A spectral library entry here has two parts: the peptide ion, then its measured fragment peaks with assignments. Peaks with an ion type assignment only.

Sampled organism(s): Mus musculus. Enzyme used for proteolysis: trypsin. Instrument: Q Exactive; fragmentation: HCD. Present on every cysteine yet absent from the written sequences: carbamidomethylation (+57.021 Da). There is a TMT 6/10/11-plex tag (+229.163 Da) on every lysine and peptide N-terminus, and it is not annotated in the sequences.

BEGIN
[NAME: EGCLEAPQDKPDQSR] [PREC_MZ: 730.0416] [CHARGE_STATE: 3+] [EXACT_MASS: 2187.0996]
#M/Z, Relative intensity, Ion
230.170, 10000, intact tag
480.278, 7720, y6²⁺
390.210, 6934, y3
175.119, 4688, y1
818.391, 4216, b5
576.265, 3433, b3
889.427, 2578, b6
359.213, 2573, b1
602.290, 2186, y5
689.348, 2170, b4
331.219, 1592, a1
158.093, 1221, y1-NH3
372.198, 1190, y3-H2O
570.346, 1180, internal-DKP
548.270, 1157, a3
650.847, 964, y9²⁺ M+1
102.055, 960, imm E
650.345, 949, y9²⁺
1299.685, 876, y9
960.545, 856, y6 M+1
790.398, 853, a5
793.914, 831, b10²⁺
1229.566, 828, b9
661.352, 809, a4
959.548, 737, y6
END
Confidence: firm

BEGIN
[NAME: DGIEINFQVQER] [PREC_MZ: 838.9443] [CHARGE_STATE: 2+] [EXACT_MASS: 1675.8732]
#M/Z, Relative intensity, Ion
644.345, 10000, b4
345.197, 7253, b1
175.119, 6914, y1
402.219, 5967, b2
230.170, 5039, intact tag
871.472, 4720, b6
515.303, 4707, b3
487.308, 4504, a3
120.081, 3884, imm F
1332.692, 3858, y11
757.430, 3014, b5
158.093, 2416, y1-NH3
1033.544, 2124, y8
920.459, 2106, y7
1146.597, 1728, b8
228.135, 1714, internal-IN
616.350, 1599, a4
830.436, 1574, p-NH3²⁺
1018.541, 1561, b7
1162.585, 1453, y9
276.134, 1375, internal-FQ
806.418, 1273, y6
374.224, 1132, a2
112.087, 1037, imm R-NH3
903.431, 878, y7-NH3
101.071, 862, imm Q
390.176, 844, internal-NFQ
415.194, 826, y3-NH3
287.136, 819, y2-NH3
531.288, 815, y4
END
Confidence: firm

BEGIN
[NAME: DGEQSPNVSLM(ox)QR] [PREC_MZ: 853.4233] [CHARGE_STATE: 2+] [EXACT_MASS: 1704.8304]
#M/Z, Relative intensity, Ion
821.423, 10000, p-CH4SO²⁺
230.171, 3873, intact tag
345.198, 3615, b1
531.263, 3181, b3
746.353, 3074, b5
659.320, 2631, b4
175.119, 2203, y1
896.492, 2100, y8-CH4SO
503.268, 1625, a3
1297.652, 1504, y12-CH4SO
957.446, 1374, b7
718.357, 1208, a5
983.526, 1017, y9-CH4SO
158.093, 1016, y1-NH3
586.332, 1001, y5-CH4SO
286.152, 872, y2-NH3
402.220, 716, b2
303.178, 484, y2
112.088, 460, imm R-NH3
1111.586, 452, y10-CH4SO
631.326, 445, a4
1125.537, 432, b9-H2O
1143.549, 429, b9
END
Confidence: firm